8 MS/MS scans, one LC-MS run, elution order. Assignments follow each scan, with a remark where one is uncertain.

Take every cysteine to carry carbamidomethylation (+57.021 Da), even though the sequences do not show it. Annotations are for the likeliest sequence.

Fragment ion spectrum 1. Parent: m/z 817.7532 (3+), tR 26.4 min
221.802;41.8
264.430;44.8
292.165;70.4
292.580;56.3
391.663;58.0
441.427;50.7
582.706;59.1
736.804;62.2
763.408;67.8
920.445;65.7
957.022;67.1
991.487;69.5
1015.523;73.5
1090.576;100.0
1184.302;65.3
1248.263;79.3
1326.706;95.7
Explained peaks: 292.165 -> b2, 1015.523 -> y19 2+, 1090.576 -> y9, 1326.706 -> y11
Assignment: YKQGGVASGFQHVVTNEMNVKR selected as M+2 (about even)

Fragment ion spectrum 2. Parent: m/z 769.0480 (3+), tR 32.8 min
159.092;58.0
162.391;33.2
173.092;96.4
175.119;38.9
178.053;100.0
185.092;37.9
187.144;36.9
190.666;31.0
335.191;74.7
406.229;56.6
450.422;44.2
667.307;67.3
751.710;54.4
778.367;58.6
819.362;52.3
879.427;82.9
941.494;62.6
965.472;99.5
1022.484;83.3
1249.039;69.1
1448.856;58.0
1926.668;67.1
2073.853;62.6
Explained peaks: 159.092 -> y3-H2O 2+, 173.092 -> b2, 335.191 -> y3, 406.229 -> y4, 667.307 -> y6, 879.427 -> b8, 965.472 -> y9, 1022.484 -> y10
Assignment: TAAGKYWTLTSTGGLQCTASTK selected as M+2 (highly likely)
Theoretical neutral mass: 2302.1263 Da | Explained intensity: 43% | Bonds covered: 7 of 21

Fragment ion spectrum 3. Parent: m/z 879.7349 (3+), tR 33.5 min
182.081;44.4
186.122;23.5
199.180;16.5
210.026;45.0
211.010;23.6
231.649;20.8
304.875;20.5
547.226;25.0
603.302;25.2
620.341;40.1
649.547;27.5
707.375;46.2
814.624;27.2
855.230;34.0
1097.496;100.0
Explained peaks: 182.081 -> y1, 186.122 -> b2, 620.341 -> b6, 707.375 -> b7
Assignment: GKYTAVSSDDQASMQSLHTANYVY selected as M+1 (about even); GKYTAVSSDDQASMQSLHTAN(deam)YVY (less likely)
The extra dalton could be deamidation or an isotope peak.

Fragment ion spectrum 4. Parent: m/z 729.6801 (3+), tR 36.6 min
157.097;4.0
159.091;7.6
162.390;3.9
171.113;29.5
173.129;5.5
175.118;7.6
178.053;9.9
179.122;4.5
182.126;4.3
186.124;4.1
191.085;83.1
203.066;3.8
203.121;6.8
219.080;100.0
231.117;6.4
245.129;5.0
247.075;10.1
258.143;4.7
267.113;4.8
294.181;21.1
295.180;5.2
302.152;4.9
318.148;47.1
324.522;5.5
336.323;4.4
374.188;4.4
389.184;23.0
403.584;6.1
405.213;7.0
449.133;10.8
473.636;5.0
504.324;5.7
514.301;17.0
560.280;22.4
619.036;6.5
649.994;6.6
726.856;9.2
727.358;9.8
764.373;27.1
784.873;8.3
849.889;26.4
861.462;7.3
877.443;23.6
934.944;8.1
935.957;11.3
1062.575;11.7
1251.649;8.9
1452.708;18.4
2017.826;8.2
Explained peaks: 171.113 -> VA internal, 186.124 -> GK internal, 191.085 -> a2, 203.066 -> DS internal, 203.121 -> MV-CO internal, 219.080 -> b2, 231.117 -> MV internal, 247.075 -> MD internal, 294.181 -> y2, 302.152 -> MVA internal, 318.148 -> b3, 389.184 -> b4, 405.213 -> y3-H2O, 449.133 -> MDSD internal, 560.280 -> y4, 726.856 -> y13 2+, 727.358 -> y13 2+ 13C, 764.373 -> y6, 849.889 -> y15 2+, 877.443 -> y7, 934.944 -> y17 2+, 1062.575 -> y9, 1452.708 -> y13
Assignment: SMVAVMDSDSTGKLGFHEFK selected as M+1 (almost certain)
Theoretical neutral mass: 2185.0184 Da | Explained intensity: 75% | Bonds covered: 10 of 19 | Species: Salmo salar

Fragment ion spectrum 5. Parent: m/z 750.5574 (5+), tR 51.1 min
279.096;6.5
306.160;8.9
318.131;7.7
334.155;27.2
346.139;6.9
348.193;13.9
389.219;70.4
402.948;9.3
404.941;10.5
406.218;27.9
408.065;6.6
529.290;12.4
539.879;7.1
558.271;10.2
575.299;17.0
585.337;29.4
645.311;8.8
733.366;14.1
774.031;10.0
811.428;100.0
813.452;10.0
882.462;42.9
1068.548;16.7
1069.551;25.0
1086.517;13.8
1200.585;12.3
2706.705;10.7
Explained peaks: 279.096 -> YD internal, 348.193 -> b3, 406.218 -> y7 2+, 585.337 -> y5, 811.428 -> y7, 882.462 -> y8, 1068.548 -> y9, 1069.551 -> y9 13C
Assignment: YALYDCSWESKDSPKEDLVFIMWAPEHSTIK selected as M+3 (about even)

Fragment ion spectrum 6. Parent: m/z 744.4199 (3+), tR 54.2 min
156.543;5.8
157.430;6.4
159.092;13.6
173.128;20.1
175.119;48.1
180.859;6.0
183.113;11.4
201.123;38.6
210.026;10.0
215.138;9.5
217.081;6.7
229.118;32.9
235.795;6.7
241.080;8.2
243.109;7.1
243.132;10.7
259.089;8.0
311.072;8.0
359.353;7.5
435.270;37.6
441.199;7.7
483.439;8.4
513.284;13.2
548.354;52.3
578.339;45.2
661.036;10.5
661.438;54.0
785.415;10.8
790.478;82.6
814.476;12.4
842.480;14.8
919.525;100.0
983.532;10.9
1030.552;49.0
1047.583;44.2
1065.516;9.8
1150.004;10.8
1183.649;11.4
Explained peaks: 175.119 -> y1, 201.123 -> a2, 215.138 -> LE-CO internal, 217.081 -> ES internal, 229.118 -> b2, 243.132 -> LE internal, 435.270 -> y3, 548.354 -> y4, 661.438 -> y5, 785.415 -> b13 2+, 790.478 -> y6, 919.525 -> y7, 1030.552 -> y8-NH3, 1047.583 -> y8
Assignment: LDLERKVESLQEEILFLR selected as M+1 (highly likely)
Theoretical neutral mass: 2229.2369 Da | Explained intensity: 68% | Bonds covered: 8 of 17 | Species: Salmo salar

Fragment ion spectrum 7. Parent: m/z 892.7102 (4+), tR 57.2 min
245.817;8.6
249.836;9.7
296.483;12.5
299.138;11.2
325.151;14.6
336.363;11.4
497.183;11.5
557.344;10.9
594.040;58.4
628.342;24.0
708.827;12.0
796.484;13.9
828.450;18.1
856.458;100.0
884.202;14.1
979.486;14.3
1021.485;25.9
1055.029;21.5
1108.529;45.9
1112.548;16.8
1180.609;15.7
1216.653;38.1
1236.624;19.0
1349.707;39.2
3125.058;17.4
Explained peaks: 628.342 -> b6, 856.458 -> b8, 1021.485 -> y8, 1055.029 -> y18 2+, 1108.529 -> y9, 1180.609 -> b12-H2O, 1236.624 -> y10, 1349.707 -> y11
Assignment: ATRAVEVEPSASFLNANDVFVLKSPDAMFVWR selected as M+1 (about even)

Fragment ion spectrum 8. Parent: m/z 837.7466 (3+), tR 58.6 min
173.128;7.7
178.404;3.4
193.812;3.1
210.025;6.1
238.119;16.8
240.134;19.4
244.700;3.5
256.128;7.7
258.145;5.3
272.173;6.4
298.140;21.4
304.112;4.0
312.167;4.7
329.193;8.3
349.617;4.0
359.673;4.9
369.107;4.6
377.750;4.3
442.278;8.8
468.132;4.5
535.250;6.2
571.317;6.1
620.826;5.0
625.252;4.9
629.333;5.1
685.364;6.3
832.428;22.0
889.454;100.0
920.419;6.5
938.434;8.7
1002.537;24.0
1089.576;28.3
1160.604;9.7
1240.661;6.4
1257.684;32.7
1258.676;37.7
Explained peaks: 238.119 -> PAS-H2O internal, 240.134 -> b3-H2O, 256.128 -> PAS internal, 258.145 -> b3, 272.173 -> y2, 298.140 -> PAE internal, 304.112 -> TDS internal, 312.167 -> y3-NH3, 329.193 -> y3, 442.278 -> y4, 571.317 -> y5, 620.826 -> y12-NH3 2+, 629.333 -> y12 2+, 685.364 -> y6, 832.428 -> y7, 889.454 -> y8, 938.434 -> b9-H2O, 1002.537 -> y9, 1089.576 -> y10, 1160.604 -> y11
Assignment: GSLFTDSTFPAEPASLGFNELGPR selected as M+1 (almost certain)
Theoretical neutral mass: 2509.2125 Da | Explained intensity: 69% | Bonds covered: 12 of 23 | Species: Salmo salar

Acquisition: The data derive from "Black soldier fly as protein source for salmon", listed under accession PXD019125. The sample was sourced from Salmo salar. The study tested how diets with graded levels of black soldier fly larvae meal or paste, replacing part of the protein of a fishmeal and plant protein control diet, affect gut health, immune response and the skin mucus proteome of pre-smolt Atlantic salmon. Seven diets (two controls, three larvae meal levels, two larvae paste levels) were fed to triplicate tanks for seven weeks, and skin mucus from three fish per diet was analysed by label-free proteomics. Sample details: material: skin mucus; time: 7 weeks of feeding. The peptides come from proteins digested with trypsin. The spectra come from Q Exactive, and fragmentation was by HCD.